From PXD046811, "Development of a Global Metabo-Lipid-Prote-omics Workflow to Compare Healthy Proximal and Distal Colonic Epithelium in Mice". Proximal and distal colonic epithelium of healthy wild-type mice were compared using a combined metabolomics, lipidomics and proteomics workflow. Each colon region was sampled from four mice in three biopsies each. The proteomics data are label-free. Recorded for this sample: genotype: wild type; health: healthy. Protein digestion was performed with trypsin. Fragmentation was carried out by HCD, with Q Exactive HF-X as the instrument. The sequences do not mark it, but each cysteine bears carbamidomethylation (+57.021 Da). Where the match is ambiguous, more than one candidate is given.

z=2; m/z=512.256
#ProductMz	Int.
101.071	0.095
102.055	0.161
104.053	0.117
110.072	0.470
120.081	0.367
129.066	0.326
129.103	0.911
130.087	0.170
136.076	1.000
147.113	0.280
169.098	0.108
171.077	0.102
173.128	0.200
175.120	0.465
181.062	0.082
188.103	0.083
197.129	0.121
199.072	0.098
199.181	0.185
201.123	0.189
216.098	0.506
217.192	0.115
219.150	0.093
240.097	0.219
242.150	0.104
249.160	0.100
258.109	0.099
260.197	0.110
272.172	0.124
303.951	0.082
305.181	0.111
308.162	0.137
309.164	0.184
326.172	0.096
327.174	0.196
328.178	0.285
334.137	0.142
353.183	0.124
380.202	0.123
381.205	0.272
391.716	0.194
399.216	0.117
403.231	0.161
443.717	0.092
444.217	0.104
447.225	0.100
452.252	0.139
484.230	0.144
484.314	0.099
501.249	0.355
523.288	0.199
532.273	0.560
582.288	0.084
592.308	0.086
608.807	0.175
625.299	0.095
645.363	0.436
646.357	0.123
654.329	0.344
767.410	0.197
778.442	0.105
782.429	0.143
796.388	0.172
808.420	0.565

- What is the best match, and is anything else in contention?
  TNYLELDR - 0.90

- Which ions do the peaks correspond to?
  * 175.120 = y1
* 403.231 = y3
* 532.273 = y4
* 645.363 = y5
* 808.420 = y6
* 216.098 = b2
* 199.072 = b2-NH3
* 188.103 = a2
* 102.055 = imm(E)
* 136.076 = imm(Y)
Likely interfering peptide: EQIMAFASK (2+, m/z 512.76): y1 147.113, b2 258.109, y3 305.181, y4 452.252, y5 523.288, y6 654.329, y7 767.410